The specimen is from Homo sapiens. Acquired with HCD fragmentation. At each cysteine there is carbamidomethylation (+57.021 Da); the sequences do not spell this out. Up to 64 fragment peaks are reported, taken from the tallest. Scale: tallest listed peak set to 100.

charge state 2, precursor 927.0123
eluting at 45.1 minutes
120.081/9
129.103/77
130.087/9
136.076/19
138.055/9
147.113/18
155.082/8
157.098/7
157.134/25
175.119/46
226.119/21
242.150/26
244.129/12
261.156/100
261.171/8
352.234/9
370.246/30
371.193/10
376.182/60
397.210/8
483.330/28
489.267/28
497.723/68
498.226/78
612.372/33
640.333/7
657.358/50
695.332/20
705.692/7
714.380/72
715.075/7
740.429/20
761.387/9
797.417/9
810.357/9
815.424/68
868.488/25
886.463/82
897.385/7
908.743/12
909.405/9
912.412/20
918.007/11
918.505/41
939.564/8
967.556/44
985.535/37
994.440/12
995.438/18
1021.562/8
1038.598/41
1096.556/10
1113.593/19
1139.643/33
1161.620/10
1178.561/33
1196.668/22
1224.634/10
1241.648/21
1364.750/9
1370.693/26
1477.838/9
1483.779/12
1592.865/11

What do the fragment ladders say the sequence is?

With a charge of 2+, the precursor at m/z 927.0123 amounts to 1852.010 Da as a neutral molecule.

y ladder, starting at 19.018 for water plus a proton, read from the C-terminus:
y1 147.113: +128.095 = K
y2 261.156: +114.043 = N
y3 376.182: +115.026 = D
y4 489.267: +113.085 = L/I
y6 657.358: +168.091 = a gap that may be A + P (this step gives no order)
y7 714.380: +57.022 = G
y8 815.424: +101.044 = T
y9 886.463: +71.039 = A
y10 985.535: +99.072 = V
y11 1113.593: +128.058 = Q
y12 1241.648: +128.055 = Q
y13 1370.693: +129.045 = E
y14 1483.779: +113.086 = L/I
Last y ion to whole peptide (MH+): 369.24 = a gap, left open

b ions in order from the N-terminus, measured from a proton (1.007):
b(n) 370.246: +369.239 = a gap, left open
b(n) 483.330: +113.084 = L/I
b(n) 612.372: +129.042 = E
b(n) 740.429: +128.057 = Q
b(n) 868.488: +128.059 = Q
b(n) 967.556: +99.068 = V
b(n) 1038.598: +71.042 = A
b(n) 1139.643: +101.045 = T
b(n) 1196.668: +57.025 = G
b(n) 1364.750: +168.082 = a gap that may be A + P (this step gives no order)
b(n) 1477.838: +113.088 = L/I
b(n) 1592.865: +115.027 = D
Between the last b ion and the whole peptide (MH+ - H2O): 242.14 = a gap that may be E + L/I, or K + N (this step gives no order)

Reading, N- to C-terminus: [369.239 Da]LEQQVATG[168.082 Da]LDNK (unresolved stretches are given as masses). Leu and Ile weigh the same, so both are written L.

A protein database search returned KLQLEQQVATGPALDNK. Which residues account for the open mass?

369.239 = KLQ (calculated 369.238)
168.082 = PA (calculated 168.090)
The whole peptide comes to 1852.005 Da, against 1852.010 measured.

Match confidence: 99%
Peaks accounted for:
  129.103 y1-H2O
  130.087 y1-NH3
  147.113 y1
  155.082 internal GP
  226.119 internal GPA
  242.150 internal LQ
  244.129 y2-NH3
  261.156 y2
  352.234 b3-H2O
  370.246 b3
  371.193 internal QLE
  376.182 y3
  397.210 internal PALD
  483.330 b4
  489.267 y4
  612.372 b5
  640.333 y6-NH3
  657.358 y6
  714.380 y7
  740.429 b6
  797.417 y8-H2O
  815.424 y8
  868.488 b7
  886.463 y9
  918.007 prec-H2O++
  918.505 prec-NH3++
  939.564 a8
  967.556 b8
  985.535 y10
  1021.562 b9-NH3
  1038.598 b9
  1096.556 y11-NH3
  1113.593 y11
  1139.643 b10
  1196.668 b11
  1224.634 y12-NH3
  1241.648 y12
  1364.750 b13
  1370.693 y13
  1477.838 b14
  1483.779 y14
  1592.865 b15